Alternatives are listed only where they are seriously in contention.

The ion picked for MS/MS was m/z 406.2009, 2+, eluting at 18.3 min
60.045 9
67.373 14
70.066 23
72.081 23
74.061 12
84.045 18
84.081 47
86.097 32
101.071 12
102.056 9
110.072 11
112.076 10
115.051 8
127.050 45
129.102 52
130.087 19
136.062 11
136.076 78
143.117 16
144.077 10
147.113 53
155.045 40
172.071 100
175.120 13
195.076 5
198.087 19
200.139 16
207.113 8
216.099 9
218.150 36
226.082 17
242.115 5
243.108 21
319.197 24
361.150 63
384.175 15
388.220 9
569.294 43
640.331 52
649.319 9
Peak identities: 60.045 immonium S | 74.061 immonium T | 84.081 immonium K-NH3 | 129.102 y1-H2O | 130.087 y1-NH3 | 136.076 immonium Y | 144.077 a2 | 147.113 y1 | 155.045 b2-NH3 | 172.071 b2 | 200.139 y2-H2O | 218.150 y2 | 226.082 b3-NH3 | 243.108 b3 | 319.197 y3 | 388.220 y4-H2O | 569.294 y5 | 640.331 y6
Top hit: GNAYSTAK
Estimated probability: 99%
PTMs: none
Formula: C34H54N10O13
Intensity explained: 63%

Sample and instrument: Sample origin: Homo sapiens. Proteolytic enzyme: trypsin. Mass spectrometer Q Exactive Plus, fragmentation HCD.